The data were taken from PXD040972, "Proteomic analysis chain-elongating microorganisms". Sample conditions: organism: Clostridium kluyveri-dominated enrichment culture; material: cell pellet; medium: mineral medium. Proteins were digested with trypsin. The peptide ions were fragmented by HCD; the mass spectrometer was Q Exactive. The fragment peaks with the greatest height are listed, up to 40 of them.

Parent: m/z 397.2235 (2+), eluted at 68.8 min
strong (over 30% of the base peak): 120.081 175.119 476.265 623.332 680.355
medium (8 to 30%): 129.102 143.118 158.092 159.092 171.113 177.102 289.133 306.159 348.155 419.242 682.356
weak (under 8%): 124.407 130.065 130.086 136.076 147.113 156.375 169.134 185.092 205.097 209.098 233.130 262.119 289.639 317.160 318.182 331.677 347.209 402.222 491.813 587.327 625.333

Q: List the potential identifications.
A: LGFGLMR - 99%

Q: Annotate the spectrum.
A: F immonium = 120.08, y6 = 680.36, y4 = 476.27, y5 = 623.33, y1 = 175.12, y2-NH3 = 289.13, a2 = 143.12, y3 = 419.24, b2 = 171.11, y2 = 306.16, internal GF-CO = 177.10, y1-NH3 = 158.09, internal GF = 205.10, b3 = 318.18, internal GFG = 262.12

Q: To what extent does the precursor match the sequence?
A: Against the calculated m/z of 397.2231, the error is +1.0 ppm.

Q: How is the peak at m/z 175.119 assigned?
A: That's y1 at m/z 175.119, in other words the last residue (R), charge 1+.

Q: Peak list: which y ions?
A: y1, y2, y3, y4, y5 and y6.

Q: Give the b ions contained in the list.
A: b2 and b3.